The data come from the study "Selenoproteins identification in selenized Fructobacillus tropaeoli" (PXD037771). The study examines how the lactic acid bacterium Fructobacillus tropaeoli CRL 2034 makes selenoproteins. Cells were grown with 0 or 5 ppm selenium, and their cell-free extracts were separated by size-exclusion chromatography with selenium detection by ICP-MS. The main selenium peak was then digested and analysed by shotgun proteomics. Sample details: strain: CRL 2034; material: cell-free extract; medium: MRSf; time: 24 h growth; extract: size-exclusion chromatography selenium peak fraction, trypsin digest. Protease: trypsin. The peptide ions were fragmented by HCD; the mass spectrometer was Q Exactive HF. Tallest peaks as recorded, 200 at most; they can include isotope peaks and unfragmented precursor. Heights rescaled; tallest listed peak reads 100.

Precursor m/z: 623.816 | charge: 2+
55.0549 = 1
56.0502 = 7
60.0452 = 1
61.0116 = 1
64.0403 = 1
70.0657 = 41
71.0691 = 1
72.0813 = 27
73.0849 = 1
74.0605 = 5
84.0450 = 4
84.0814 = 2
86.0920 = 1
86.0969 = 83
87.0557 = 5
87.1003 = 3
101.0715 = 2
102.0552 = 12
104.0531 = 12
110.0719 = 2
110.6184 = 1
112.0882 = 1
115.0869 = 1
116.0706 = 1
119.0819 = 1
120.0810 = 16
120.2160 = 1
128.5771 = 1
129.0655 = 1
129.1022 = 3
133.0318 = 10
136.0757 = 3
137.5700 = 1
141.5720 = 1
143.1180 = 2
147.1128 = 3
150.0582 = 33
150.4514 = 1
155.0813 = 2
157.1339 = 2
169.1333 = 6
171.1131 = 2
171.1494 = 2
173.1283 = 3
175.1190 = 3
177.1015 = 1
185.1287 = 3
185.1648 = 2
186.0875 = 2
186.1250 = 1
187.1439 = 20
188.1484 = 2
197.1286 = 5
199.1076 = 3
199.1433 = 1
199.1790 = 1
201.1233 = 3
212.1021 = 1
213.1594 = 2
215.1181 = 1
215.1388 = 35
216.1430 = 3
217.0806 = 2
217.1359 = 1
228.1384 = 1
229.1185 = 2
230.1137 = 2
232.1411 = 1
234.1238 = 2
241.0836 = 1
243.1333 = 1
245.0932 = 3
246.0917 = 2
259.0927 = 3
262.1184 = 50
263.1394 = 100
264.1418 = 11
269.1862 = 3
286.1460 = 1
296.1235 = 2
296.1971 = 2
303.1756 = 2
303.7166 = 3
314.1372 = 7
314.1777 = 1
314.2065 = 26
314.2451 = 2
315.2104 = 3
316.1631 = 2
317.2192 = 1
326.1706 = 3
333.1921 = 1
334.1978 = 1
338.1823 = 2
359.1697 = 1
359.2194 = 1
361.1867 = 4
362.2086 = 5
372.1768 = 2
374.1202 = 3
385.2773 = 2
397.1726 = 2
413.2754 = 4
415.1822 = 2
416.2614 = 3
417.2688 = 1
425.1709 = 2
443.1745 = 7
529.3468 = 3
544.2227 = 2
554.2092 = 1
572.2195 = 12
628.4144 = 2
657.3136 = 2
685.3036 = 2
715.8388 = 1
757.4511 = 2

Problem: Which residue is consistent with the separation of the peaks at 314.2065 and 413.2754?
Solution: The residue mass of valine (V) is 99.0684, which matches the gap of 99.0689.

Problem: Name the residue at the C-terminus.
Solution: M (methionine).

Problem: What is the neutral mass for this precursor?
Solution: It comes to 1245.617 Da, via (m/z − 1.00728) × 2.

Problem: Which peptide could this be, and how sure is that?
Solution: TLVVPTDEELM - 95%

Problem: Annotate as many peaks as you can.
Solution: P immonium at 70.0657, P immonium+i at 71.0691, V immonium at 72.0813, V immonium+i at 73.0849, a(1) at 74.0605, E-18 immonium at 84.0450, L/I immonium at 86.0969, L/I immonium+i at 87.1003, E immonium at 102.0552, M immonium at 104.0531, y(1) at 150.0582, PT-28 internal at 171.1131, VV-28 internal at 171.1494, LV-28 internal at 185.1648, a(2) at 187.1439, a(2)+i at 188.1484, b(2)-18 at 197.1286, PT internal at 199.1076, VV internal at 199.1433, LV internal at 213.1594, b(2) at 215.1388, b(2)+i at 216.1430, TD internal at 217.0806, EE-18 internal at 241.0836, EL internal at 243.1333, EE internal at 259.0927, y(2) at 263.1394, y(2)+i at 264.1418, PTD-18 internal at 296.1235, b(3)-18 at 296.1971, PTD internal at 314.1372, b(3) at 314.2065, b(3)+i at 315.2104, EEL internal at 372.1768, DEE internal at 374.1202, a(4) at 385.2773, b(4) at 413.2754, PTDE internal at 443.1745, PTDEE internal at 572.2195, PTDEEL internal at 685.3036

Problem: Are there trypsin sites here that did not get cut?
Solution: No missed sites.

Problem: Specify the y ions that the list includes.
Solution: y1 and y2.

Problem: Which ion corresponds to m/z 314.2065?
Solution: m/z 314.2065, ion b(3), the first 3 residues (TLV), charge 1+.